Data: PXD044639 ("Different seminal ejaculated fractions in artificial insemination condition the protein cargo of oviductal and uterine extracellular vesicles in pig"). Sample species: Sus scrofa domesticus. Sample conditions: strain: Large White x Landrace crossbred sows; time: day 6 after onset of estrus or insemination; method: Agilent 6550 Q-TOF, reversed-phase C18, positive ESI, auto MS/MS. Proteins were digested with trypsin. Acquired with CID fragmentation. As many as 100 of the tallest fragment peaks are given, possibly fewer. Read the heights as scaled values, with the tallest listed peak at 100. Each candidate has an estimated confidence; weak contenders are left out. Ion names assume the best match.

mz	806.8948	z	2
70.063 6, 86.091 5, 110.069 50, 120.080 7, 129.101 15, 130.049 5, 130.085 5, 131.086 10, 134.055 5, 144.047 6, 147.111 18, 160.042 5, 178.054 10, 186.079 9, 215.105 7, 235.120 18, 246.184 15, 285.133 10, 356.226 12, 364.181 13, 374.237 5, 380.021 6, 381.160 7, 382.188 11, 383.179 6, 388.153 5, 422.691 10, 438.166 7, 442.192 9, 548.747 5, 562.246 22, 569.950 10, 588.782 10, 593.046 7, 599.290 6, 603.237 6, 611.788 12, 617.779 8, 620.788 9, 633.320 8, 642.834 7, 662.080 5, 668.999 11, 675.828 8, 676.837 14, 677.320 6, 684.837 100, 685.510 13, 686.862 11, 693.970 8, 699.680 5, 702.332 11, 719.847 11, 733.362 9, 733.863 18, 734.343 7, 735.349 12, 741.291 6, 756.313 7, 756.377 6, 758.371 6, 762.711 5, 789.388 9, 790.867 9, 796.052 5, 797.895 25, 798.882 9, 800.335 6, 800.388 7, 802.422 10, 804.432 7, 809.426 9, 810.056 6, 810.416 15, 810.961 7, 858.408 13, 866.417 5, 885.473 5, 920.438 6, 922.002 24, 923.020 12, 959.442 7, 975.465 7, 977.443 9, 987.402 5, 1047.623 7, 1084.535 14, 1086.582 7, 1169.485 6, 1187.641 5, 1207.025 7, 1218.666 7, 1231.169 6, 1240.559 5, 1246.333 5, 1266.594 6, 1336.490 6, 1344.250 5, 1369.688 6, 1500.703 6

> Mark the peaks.
y12++ at 684.837, H immonium at 110.069, parent-H2O++ at 797.895, y1+ at 147.111, y2+ at 246.184, y1-H2O+ at 129.101, y10+ at 1084.535, b3-H2O+ at 364.181, y3-H2O+ at 356.226, b3+ at 382.188, y13++ at 733.362, y6+ at 633.320, y12-H2O++ at 675.828, F immonium at 120.080, P immonium at 70.063, b6+ at 756.377, y3+ at 374.237, y1-NH3+ at 130.085

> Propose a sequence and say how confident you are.
FPHFNLSHGSDQVK (0.99)

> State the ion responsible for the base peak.
The ion y12++ accounts for m/z 684.837: the last 12 residues (HFNLSHGSDQVK), charge 2+.

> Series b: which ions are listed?
b3 and b6.

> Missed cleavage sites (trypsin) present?
No missed sites.